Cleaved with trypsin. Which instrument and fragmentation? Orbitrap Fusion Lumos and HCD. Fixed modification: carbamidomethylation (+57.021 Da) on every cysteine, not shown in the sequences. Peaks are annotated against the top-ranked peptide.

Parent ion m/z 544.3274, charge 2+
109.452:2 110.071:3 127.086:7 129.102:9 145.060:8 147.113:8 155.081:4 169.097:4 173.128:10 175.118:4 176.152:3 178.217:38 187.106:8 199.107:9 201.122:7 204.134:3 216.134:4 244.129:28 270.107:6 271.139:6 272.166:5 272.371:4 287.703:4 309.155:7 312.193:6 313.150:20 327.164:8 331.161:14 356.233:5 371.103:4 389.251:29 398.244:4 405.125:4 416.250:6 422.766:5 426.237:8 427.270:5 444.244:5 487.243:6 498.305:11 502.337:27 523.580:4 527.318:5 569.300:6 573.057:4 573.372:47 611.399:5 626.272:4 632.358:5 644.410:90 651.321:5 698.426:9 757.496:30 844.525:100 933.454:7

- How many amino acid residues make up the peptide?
  The peptide is 10 residues long.

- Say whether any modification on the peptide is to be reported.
  Yes, namely a diglycine remnant of ubiquitin on K9.

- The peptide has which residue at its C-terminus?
  Lysine [K].

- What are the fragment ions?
  129.102 -> y1-18, 145.060 -> b2, 147.113 -> y1, 169.097 -> int VS-18, 173.128 -> int SL-28, 187.106 -> int VS, 201.122 -> int SL, 216.134 -> a3, 244.129 -> b3, 313.150 -> b4-18, 331.161 -> b4, 389.251 -> y2, 416.250 -> a5, 422.766 -> y7(2+), 426.237 -> b5-18, 427.270 -> int ALK(+114.04), 444.244 -> b5, 498.305 -> int AALK(+114.04), 502.337 -> y3, 573.372 -> y4, 644.410 -> y5, 757.496 -> y6, 844.525 -> y7

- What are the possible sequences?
  SGVSLAALK(+114.04)K, 98%

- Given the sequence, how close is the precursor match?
  The calculated m/z is 544.3271, so the error is +0.5 ppm.

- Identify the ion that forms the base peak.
  The identity of the m/z 844.525 peak is y7: the last 7 residues (SLAALKK), charge 1+.

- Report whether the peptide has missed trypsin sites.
  No missed cleavages.